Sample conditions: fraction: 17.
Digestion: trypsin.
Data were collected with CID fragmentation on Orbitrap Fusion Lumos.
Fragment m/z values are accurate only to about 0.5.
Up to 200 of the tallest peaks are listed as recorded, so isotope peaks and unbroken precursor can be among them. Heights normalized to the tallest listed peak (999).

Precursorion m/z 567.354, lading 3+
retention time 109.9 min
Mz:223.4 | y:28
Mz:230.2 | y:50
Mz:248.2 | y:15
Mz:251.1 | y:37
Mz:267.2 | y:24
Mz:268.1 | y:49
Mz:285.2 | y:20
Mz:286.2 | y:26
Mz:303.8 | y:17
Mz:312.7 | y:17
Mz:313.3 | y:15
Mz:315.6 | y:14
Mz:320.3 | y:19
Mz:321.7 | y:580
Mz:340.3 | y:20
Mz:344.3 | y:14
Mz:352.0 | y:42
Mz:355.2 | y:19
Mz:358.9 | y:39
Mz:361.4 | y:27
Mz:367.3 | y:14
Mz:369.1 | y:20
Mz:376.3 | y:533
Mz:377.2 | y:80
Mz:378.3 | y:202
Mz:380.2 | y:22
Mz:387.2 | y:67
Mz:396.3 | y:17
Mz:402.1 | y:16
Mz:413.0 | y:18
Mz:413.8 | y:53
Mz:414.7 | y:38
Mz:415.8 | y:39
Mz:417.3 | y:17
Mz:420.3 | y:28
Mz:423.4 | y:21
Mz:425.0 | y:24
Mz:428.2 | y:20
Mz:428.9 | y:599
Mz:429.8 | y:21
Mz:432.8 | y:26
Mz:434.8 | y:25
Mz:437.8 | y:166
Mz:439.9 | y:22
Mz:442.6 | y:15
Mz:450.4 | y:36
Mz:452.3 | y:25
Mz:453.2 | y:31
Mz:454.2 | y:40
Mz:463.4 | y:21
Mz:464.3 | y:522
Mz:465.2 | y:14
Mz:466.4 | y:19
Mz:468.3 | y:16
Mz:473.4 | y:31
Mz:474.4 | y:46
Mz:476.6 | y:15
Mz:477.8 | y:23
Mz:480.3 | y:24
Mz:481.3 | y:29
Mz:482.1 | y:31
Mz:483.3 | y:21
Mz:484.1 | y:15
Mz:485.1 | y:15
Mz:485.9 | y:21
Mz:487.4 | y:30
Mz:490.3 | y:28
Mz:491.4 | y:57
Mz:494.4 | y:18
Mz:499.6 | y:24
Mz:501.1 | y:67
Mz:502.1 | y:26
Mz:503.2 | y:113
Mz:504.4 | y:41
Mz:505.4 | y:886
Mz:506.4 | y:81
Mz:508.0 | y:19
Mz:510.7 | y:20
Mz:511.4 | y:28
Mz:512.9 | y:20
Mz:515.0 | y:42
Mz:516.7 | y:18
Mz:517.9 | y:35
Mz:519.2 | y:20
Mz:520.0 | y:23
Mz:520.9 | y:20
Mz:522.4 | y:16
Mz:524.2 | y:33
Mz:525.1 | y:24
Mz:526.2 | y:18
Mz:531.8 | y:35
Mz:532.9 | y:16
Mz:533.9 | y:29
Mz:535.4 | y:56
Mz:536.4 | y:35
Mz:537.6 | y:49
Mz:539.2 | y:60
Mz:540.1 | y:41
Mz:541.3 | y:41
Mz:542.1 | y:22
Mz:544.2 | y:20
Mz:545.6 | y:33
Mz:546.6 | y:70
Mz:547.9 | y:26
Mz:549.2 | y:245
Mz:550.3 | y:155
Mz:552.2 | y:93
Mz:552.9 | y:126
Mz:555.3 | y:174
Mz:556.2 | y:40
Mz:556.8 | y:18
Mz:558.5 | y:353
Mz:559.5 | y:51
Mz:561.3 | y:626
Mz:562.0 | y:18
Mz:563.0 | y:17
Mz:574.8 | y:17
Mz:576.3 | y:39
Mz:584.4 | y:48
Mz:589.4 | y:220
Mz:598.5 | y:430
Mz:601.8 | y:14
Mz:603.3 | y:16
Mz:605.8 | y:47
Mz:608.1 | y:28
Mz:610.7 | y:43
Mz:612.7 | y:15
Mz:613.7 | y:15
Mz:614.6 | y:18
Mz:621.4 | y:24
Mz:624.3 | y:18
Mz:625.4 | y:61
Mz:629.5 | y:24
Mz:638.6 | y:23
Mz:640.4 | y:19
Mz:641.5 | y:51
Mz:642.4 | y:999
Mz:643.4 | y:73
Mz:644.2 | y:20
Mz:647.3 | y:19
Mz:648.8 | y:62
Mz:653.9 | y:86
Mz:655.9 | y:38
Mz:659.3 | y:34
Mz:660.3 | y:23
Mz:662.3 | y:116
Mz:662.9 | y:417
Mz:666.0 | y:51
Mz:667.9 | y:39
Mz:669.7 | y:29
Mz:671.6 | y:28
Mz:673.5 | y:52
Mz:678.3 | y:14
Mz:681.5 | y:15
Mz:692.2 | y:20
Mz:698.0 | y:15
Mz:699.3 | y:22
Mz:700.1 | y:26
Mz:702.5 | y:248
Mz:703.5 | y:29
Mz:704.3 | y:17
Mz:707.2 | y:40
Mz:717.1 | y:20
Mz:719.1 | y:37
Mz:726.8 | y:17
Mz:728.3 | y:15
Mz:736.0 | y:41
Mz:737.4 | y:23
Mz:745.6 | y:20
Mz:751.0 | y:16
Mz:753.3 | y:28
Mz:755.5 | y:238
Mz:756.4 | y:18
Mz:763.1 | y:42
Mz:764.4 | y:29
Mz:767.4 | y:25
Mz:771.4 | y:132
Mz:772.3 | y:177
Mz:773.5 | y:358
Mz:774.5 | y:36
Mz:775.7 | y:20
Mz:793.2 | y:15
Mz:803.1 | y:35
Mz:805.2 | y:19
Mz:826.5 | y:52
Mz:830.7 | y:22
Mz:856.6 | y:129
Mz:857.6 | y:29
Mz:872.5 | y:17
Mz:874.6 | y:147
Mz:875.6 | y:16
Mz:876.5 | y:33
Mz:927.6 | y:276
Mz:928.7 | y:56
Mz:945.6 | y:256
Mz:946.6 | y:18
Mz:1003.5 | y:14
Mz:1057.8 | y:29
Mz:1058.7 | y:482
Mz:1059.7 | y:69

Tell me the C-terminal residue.
The residue is lysine (K).

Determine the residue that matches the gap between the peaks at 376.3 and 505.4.
The step is 129.1; glutamate (E) has residue mass 129.0 and matches it.

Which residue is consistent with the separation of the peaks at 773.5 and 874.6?
The gap comes to 101.1. The residue that fits is threonine (T), residue mass 101.0.

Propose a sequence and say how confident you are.
(+229.16)-FIVLATALHEK(+229.16)
Probability correct: 99%

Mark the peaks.
- 321.7: y3^2
- 376.3: y1
- 377.2: y1 iso1
- 378.3: y4^2 or b5-H2O^2
- 428.9: b6-H2O^2
- 437.8: b6^2
- 464.3: y6^2
- 490.3: b2
- 505.4: y2
- 506.4: y2 iso1
- 589.4: b3
- 598.5: b9^2
- 642.4: y3
- 643.4: y3 iso1
- 702.5: b4
- 703.5: b4 iso1
- 755.5: y4
- 756.4: y4 iso1
- 773.5: b5
- 774.5: b5 iso1
- 826.5: y5
- 856.6: b6-H2O
- 857.6: b6-H2O iso1
- 874.6: b6
- 875.6: b6 iso1
- 927.6: y6
- 928.7: y6 iso1
- 945.6: b7
- 946.6: b7 iso1
- 1058.7: b8
- 1059.7: b8 iso1

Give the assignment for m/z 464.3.
Ion y6^2 is the peak at m/z 464.3: the last 6 residues (TALHEK), charge 2+.

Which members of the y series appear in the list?
y1, y2, y3, y4, y5 and y6.